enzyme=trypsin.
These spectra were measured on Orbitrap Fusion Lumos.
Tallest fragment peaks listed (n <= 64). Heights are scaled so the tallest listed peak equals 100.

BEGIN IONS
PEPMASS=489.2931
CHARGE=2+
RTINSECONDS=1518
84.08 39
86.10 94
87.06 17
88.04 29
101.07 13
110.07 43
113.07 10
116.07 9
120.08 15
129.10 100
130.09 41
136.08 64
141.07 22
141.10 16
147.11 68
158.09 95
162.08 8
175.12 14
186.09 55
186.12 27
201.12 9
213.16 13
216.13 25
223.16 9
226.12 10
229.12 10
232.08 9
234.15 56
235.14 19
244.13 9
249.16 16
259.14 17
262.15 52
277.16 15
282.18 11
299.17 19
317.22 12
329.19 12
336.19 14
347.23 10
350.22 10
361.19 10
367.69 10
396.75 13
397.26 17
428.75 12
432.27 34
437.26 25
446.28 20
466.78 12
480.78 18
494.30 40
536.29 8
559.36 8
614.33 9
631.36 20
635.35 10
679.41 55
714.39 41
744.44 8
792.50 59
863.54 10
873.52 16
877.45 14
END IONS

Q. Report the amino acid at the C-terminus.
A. That is lysine (K).

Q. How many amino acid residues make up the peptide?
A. The peptide has 8 residues.

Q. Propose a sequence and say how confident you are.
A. NALK[+57.0215]FISK (confidence 0.90)

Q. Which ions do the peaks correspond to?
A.
y1-H2O+	129.10
a2+	158.09
L/I immonium	86.10
y1+	147.11
y6+	792.50
y2+	234.15
b2+	186.09
y5+	679.41
y1-NH3+	130.09
y4+	494.30
K-NH3 immonium	84.08
y7++	432.27
y2-H2O+	216.13
b5+	631.36
internal LK[+57.0215]F	446.28
b3+	299.17
parent-NH3++	480.78
a1+	87.06
F immonium	120.08
y6++	396.75
y7+	863.54
y3+	347.23
b5-NH3+	614.33
internal IS	201.12
b6+	744.44
internal LK[+57.0215]FI	559.36